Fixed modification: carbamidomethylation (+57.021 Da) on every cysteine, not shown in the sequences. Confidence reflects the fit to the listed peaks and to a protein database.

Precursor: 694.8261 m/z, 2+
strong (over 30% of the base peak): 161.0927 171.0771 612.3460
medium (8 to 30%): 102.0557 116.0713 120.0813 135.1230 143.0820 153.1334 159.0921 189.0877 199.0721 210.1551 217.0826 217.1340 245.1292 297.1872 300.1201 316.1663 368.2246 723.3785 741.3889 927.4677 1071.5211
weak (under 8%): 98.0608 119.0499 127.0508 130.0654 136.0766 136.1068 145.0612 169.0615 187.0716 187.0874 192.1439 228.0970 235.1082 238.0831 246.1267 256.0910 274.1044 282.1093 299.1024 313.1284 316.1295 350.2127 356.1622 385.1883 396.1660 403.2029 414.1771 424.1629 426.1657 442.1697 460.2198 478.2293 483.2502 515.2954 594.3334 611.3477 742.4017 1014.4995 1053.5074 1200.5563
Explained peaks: y1 at 153.1334, y2 at 210.1551, y3 at 297.1872, y4 at 368.2246, y5 at 515.2954, y6 at 612.3460, y7 at 741.3889, y8 at 927.4677, y9 at 1014.4995, y10 at 1071.5211, y11 at 1200.5563, b2 at 189.0877, y1-H2O at 135.1230, y1-NH3 at 136.1068, y2-H2O at 192.1439, y4-H2O at 350.2127, y6-H2O at 594.3334, y7-H2O at 723.3785, y10-H2O at 1053.5074, b2-H2O at 171.0771, b3-H2O at 300.1201, a2 at 161.0927, internal GS-H2O at 127.0508, internal GS at 145.0612, internal EG-H2O at 169.0615, internal EG at 187.0716, internal SE-H2O at 199.0721, internal SE at 217.0826, internal PF-CO at 217.1340, internal PF at 245.1292, internal SEG-H2O at 256.0910, internal SEG at 274.1044, internal WE at 316.1295, internal PFA at 316.1663, internal PFASG at 460.2198, immonium E at 102.0557, immonium F at 120.0813, immonium W at 159.0921
Peptide call: TSEGSWEPFASGK[Label:13C(6)]
How sure: 99%
Modified residues: a heavy SILAC label on K13
Molecular formula: C55[13C]6H87N15O22
Calculated mass: 1387.6351 Da
Bonds covered: 11 of 12
Protein: Transthyretin (Ttr, P07309)
Observed mass: 1387.638 Da

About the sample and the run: The specimen is from Mus musculus. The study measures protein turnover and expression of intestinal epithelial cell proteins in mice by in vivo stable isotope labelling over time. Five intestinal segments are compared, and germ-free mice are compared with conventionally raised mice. Proteins were proteolysed with trypsin. Peptides were fragmented with HCD.